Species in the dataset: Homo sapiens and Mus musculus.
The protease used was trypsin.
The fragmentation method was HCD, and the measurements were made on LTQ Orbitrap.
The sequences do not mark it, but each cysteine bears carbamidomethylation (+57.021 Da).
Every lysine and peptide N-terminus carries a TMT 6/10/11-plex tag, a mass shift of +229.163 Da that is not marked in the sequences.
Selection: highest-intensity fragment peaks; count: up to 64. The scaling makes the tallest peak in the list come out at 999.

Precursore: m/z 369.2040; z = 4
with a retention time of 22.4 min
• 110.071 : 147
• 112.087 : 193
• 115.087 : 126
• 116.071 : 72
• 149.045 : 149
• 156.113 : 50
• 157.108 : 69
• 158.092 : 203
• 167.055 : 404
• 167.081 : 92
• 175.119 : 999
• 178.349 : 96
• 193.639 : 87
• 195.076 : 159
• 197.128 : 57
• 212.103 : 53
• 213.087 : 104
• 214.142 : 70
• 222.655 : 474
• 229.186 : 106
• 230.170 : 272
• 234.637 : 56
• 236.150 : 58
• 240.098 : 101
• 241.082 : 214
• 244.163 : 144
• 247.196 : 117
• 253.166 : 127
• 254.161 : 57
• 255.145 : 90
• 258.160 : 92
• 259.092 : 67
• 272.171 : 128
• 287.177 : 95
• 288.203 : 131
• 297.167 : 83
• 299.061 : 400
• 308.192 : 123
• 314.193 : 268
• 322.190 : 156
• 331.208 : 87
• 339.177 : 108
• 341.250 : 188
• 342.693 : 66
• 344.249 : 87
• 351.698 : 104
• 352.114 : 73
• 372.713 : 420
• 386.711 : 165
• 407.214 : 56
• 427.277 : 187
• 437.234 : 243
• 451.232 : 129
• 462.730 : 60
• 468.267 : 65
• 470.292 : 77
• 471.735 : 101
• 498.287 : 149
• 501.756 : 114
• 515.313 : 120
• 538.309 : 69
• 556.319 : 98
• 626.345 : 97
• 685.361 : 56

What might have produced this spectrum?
{"REQEEELRR": 0.99}

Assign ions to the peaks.
175.119 (y1); 222.655 (y3²⁺); 230.170 (cleaved tag); 314.193 (y2-NH3); 241.082 (int. EE-H2O); 158.092 (y1-NH3); 112.087 (imm. R-NH3); 427.277 (y3-NH3); 386.711 (b4²⁺); 322.190 (b3²⁺); 498.287 (b2-NH3); 451.232 (b5²⁺); 515.313 (b2); 351.698 (y5²⁺); 471.735 (y7-NH3²⁺); 556.319 (y4-NH3); 626.345 (b3-NH3); 287.177 (y4²⁺); 258.160 (b2²⁺); 193.639 (b1²⁺); 214.142 (y3-NH3²⁺); 157.108 (y1-H2O); 259.092 (int. EE); 342.693 (y5-H2O²⁺); 407.214 (y6-H2O²⁺); 685.361 (y5-NH3)